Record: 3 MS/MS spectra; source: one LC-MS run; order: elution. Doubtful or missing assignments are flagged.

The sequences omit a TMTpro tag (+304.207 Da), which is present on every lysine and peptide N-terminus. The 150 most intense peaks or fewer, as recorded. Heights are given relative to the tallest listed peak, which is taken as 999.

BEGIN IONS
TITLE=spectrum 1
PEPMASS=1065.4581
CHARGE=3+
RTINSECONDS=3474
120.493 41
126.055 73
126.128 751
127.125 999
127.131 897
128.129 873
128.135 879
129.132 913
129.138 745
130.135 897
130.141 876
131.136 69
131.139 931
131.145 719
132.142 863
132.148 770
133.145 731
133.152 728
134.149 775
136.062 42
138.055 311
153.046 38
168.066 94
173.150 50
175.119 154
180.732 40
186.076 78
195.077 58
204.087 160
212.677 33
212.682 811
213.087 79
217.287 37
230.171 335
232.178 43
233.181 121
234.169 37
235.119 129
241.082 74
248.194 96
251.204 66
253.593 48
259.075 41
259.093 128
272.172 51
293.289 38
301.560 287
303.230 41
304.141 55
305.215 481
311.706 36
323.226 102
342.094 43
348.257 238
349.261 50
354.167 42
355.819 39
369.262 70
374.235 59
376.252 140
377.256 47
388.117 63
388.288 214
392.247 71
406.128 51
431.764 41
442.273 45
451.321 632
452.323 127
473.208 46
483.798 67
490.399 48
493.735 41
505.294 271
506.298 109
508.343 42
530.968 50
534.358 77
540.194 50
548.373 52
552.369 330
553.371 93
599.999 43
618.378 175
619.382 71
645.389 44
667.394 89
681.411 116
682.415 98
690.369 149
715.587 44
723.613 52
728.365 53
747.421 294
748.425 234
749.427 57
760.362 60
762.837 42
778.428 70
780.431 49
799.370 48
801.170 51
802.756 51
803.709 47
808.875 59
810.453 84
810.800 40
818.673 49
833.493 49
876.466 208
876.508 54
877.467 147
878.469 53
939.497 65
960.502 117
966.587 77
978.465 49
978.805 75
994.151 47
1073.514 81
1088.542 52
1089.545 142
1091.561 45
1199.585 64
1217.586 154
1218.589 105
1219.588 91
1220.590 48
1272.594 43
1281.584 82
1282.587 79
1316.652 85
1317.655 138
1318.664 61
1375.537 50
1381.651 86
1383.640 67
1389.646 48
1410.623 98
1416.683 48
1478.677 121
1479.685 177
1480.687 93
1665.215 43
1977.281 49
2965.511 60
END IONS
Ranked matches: unidentified
Precursor neutral mass: 3193.352 Da

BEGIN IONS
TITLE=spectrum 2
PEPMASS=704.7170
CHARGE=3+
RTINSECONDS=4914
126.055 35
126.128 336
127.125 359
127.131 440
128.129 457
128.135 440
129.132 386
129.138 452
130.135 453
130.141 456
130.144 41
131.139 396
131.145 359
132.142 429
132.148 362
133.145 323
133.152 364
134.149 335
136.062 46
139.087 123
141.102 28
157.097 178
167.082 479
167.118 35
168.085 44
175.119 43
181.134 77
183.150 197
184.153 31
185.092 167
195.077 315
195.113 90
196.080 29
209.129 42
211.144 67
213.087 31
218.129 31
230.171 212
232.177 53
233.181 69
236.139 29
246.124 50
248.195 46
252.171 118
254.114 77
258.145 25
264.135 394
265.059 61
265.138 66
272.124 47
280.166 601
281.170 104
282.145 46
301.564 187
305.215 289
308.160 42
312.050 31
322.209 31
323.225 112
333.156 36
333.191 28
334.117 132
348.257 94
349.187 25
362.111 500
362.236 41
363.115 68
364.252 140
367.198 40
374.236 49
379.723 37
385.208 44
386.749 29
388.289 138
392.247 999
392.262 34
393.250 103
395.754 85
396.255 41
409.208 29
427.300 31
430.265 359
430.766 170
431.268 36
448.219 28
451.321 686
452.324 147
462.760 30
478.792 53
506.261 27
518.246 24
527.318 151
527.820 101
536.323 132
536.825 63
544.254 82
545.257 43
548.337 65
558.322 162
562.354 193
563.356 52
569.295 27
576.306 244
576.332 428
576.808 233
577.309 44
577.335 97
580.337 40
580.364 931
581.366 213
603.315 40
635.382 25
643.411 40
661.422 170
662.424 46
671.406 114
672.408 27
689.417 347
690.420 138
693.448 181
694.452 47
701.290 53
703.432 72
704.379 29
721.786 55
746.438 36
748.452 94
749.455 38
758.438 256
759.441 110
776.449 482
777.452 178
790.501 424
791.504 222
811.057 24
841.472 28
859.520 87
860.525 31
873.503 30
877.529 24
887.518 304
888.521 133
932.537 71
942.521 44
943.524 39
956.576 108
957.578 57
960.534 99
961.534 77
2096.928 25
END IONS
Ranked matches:
1. SPSLSPSPPS(+79.97)PIEK at M+1 - 90%
Backbone bonds with an ion: 10 of 13; Precursor neutral mass: 2111.129 Da (M+1 peak)
Marked peaks: 451.321 (y1), 580.364 (y2), 693.448 (y3), 790.501 (y4), 395.754 (y4(2+)), 576.306 (y7(2+)), 392.247 (b1), 576.332 (b3), 689.417 (b4), 776.449 (b5), 873.503 (b6), 960.534 (b7), 562.354 (y2-H2O), 386.749 (y4-H2O(2+)), 859.520 (y5-H3PO4), 430.265 (y5-H3PO4(2+)), 956.576 (y6-H3PO4), 478.792 (y6-H3PO4(2+)), 527.318 (y7-H3PO4(2+)), 558.322 (b3-H2O), 671.406 (b4-H2O), 758.438 (b5-H2O), 942.521 (b7-H2O), 364.252 (a1), 548.337 (a3), 661.422 (a4), 748.452 (a5), 932.537 (a7), 704.379 (precursor(3+)), 157.097 (internal PS-CO), 167.082 (internal PS-H2O), 167.118 (internal PP-CO), 183.150 (internal PI-CO), 185.092 (internal PS), 195.113 (internal PP), 211.144 (internal PI), 254.114 (internal SPS-H2O), 264.135 (internal PSP-H2O), 265.059 (internal PS(+79.97)), 272.124 (internal SPS), 282.145 (internal PSP), 362.111 (internal PPS(+79.97)), 385.208 (internal PSLS), 569.295 (internal PSLSPS), 701.290 (internal PPS(+79.97)PIE), 305.215 (whole tag), 126.128 (reporter ion), 127.125 (reporter ion), 127.131 (reporter ion), 128.129 (reporter ion), 128.135 (reporter ion), 129.132 (reporter ion), 129.138 (reporter ion), 130.135 (reporter ion), 130.141 (reporter ion), 130.144 (reporter ion), 131.139 (reporter ion), 131.145 (reporter ion), 132.142 (reporter ion), 132.148 (reporter ion), 133.145 (reporter ion), 133.152 (reporter ion), 134.149 (reporter ion), 168.085 (internal PS-H2O iso1), 184.153 (internal PI-CO iso1), 265.138 (internal PSP-H2O iso1), 363.115 (internal PPS(+79.97) iso1), 393.250 (b1 iso1), 396.255 (y4(2+) iso1), 430.766 (y5-H3PO4(2+) iso1), 431.268 (y5-H3PO4(2+) iso2), 452.324 (y1 iso1), 527.820 (y7-H3PO4(2+) iso1), 563.356 (y2-H2O iso1), 576.808 (y7(2+) iso1), 577.309 (y7(2+) iso2), 577.335 (b3 iso1), 581.366 (y2 iso1), 662.424 (a4 iso1), 672.408 (b4-H2O iso1), 690.420 (b4 iso1), 694.452 (y3 iso1), 749.455 (a5 iso1), 759.441 (b5-H2O iso1), 777.452 (b5 iso1), 791.504 (y4 iso1), 860.525 (y5-H3PO4 iso1), 943.524 (b7-H2O iso1), 957.578 (y6-H3PO4 iso1), 961.534 (b7 iso1)

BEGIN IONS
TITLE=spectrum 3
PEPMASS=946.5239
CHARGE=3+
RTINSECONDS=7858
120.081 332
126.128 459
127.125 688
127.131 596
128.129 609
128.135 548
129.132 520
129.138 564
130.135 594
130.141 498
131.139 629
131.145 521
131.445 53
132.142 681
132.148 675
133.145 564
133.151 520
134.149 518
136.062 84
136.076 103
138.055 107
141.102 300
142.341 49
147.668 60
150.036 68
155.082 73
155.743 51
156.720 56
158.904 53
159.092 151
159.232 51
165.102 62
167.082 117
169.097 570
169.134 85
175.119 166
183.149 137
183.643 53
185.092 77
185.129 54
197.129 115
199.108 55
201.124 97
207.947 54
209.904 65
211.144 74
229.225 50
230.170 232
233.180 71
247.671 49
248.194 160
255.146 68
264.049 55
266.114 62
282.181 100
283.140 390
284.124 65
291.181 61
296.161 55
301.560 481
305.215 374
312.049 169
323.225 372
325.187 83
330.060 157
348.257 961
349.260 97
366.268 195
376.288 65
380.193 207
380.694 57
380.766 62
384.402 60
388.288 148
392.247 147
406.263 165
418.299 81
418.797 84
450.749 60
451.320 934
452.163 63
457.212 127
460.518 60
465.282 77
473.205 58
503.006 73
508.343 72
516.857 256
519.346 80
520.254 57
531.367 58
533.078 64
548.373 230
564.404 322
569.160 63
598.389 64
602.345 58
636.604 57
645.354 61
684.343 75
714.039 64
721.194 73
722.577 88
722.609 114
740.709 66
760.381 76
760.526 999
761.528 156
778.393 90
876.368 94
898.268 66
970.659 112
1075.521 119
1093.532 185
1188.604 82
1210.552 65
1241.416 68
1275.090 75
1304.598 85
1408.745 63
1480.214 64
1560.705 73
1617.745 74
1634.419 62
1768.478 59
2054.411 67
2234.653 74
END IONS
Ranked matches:
1. TSS(+79.97)TDLSDIPALPANPIPVIK - 35%
2. TS(+79.97)STDLSDIPALPANPIPVIK - 25%
3. TSST(+79.97)DLSDIPALPANPIPVIK - 20%
The fragments leave the site open.
Precursor neutral mass: 2836.550 Da
Marked peaks (first sequence): 451.320 (y1), 564.404 (y2), 760.526 (y4), 380.766 (y4(2+)), 970.659 (y6), 406.263 (b1), 876.368 (b5), 1304.598 (b9), 778.393 (b5-H3PO4), 1093.532 (b8-H3PO4), 282.181 (internal IPA), 283.140 (internal PAN), 325.187 (internal NPI), 380.193 (internal PANP), 305.215 (whole tag), 126.128 (reporter ion), 127.125 (reporter ion), 127.131 (reporter ion), 128.129 (reporter ion), 128.135 (reporter ion), 129.132 (reporter ion), 129.138 (reporter ion), 130.135 (reporter ion), 130.141 (reporter ion), 131.139 (reporter ion), 131.145 (reporter ion), 132.142 (reporter ion), 132.148 (reporter ion), 133.145 (reporter ion), 133.151 (reporter ion), 134.149 (reporter ion), 761.528 (y4 iso1)

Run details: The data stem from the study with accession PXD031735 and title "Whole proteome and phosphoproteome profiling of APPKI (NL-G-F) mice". The sample was prepared from Mus musculus. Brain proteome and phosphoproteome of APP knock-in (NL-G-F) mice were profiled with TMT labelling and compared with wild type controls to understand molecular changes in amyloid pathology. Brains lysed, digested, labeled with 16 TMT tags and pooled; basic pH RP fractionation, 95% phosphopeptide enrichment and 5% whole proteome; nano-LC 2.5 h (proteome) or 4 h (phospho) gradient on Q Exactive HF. Digestion of the proteins employed trypsin. Which instrument and fragmentation? Q Exactive HF and HCD.